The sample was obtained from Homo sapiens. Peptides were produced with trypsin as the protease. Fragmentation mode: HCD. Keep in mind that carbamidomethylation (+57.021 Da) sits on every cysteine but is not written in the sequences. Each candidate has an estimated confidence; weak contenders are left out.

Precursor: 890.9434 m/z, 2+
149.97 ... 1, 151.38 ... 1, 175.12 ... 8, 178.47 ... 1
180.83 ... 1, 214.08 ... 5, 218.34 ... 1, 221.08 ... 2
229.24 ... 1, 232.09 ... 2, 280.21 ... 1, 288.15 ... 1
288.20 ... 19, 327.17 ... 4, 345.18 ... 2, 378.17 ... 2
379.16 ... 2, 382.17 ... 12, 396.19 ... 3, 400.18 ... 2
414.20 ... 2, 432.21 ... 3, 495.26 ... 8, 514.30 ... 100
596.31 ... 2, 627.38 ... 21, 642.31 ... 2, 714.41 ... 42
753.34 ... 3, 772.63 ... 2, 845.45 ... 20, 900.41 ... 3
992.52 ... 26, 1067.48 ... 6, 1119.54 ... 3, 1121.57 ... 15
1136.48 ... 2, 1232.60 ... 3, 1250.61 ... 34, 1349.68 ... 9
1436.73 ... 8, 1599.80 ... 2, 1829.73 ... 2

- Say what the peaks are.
  175.12: y1 +R, 288.20: y2 +L, 514.30: y4 +PE, 627.38: y5 +L, 714.41: y6 +S, 845.45: y7 +M, 992.52: y8 +F, 1121.57: y9 +E, 1250.61: y10 +E, 1349.68: y11 +V, 232.09: b3 +SGS, 345.18: b4 +L, 432.21: b5 +S, 1067.48: b10, 1232.60: y10-H2O, 214.08: b3-H2O, 327.17: b4-H2O, 414.20: b5-H2O, 642.31: b7-H2O

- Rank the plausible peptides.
  SGSLSVEEFMSLPELR [secure]